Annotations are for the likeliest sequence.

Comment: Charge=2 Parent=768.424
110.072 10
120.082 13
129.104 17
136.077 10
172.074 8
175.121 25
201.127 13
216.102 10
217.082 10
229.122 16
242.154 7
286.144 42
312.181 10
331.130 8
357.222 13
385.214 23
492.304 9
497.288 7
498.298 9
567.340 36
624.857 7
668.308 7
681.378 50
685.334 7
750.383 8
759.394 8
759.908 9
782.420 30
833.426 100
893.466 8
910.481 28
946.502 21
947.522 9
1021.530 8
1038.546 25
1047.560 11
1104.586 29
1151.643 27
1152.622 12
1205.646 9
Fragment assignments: 175.12 [y1 +R], 497.29 [y5], 681.38 [y7 +PS], 782.42 [y8 +T], 910.48 [y9 +Q], 1038.55 [y10 +Q], 1151.64 [y11 +L], 229.12 [b2 +DL], 286.14 [b3 +G], 385.21 [b4 +V], 498.30 [b5 +L], 893.47 [y9-NH3], 1021.53 [b10-H2O], 201.13 [a2], 759.91 [prec-NH3++], 242.15 [int LQ]
Peptide call: DLGVLQQTPSPAGPR
Certainty: confident
Modified residues: none | Elemental formula: C66H110N20O22 | Theoretical neutral mass: 1534.8104 Da | Share of listed intensity explained: 46% | Backbone bonds with an ion: 9 of 14 | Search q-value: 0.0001 | Protein: Glycerol-3-phosphate acyltransferase 2, mitochondrial (GPAT2, Q6NUI2) | Location: 755-769 | Protein's organism: Homo sapiens | Measured neutral mass: 1534.833 Da
Apparently also in the isolation window: TDNTGTLPEDVAFR (2+, m/z 768.38): 217.08 [b2], 331.13 [b3], 833.43 [y7], 1047.56 [y9], 1104.59 [y10]

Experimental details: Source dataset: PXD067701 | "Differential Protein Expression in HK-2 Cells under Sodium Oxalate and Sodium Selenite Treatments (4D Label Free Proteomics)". This sample is of Homo sapiens origin. Sample conditions: strain: HK-2; material: cells. The protein sample was treated with trypsin for digestion. Spectra were acquired by HCD fragmentation; the instrument was Q Exactive.